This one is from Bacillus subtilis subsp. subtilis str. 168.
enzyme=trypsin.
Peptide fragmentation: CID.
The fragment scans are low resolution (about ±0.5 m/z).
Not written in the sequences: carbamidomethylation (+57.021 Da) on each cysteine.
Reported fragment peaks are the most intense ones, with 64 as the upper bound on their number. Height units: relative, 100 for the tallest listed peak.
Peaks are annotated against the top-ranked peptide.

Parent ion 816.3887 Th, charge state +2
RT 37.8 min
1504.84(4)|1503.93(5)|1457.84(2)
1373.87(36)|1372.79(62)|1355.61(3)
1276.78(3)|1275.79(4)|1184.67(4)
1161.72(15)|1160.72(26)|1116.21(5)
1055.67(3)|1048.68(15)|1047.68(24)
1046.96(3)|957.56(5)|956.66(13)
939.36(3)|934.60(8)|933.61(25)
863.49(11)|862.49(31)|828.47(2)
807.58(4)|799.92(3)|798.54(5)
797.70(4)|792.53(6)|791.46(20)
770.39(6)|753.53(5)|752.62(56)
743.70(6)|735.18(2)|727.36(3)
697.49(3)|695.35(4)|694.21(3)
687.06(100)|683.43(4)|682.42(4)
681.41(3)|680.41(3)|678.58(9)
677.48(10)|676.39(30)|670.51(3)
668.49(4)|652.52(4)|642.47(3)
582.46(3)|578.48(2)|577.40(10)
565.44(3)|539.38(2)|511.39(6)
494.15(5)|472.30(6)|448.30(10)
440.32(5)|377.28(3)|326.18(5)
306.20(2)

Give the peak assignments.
{"y2": 306.20, "y3": 377.28, "y4": 448.30, "y5": 577.40, "y6": 676.39, "y7": 791.46, "y8": 862.49, "y9": 933.61, "y10": 1047.68, "y11": 1160.72, "y12": 1275.79, "y13": 1372.79, "y13^2": 687.06, "y14": 1503.93, "y14^2": 752.62, "b4": 472.30, "b7": 770.39, "b9": 956.66, "b10": 1055.67, "b11": 1184.67, "b14": 1457.84, "b6-H2O": 681.41, "b6-NH3": 682.42, "precursor-H2O^2": 807.58, "y5 13C": 578.48, "y6 13C": 677.48, "y7 13C": 792.53, "y8 13C": 863.49, "y9 13C": 934.60, "b9 13C": 957.56, "y10 13C": 1048.68, "y11 13C": 1161.72, "y12 13C": 1276.78, "y13 13C": 1373.87, "y14 13C": 1504.84}

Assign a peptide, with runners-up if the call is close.
* KMPDLNAADVEAAMR, 99%

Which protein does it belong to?
Large ribosomal subunit protein uL11 (rplK, Q06796), residues 112 to 126.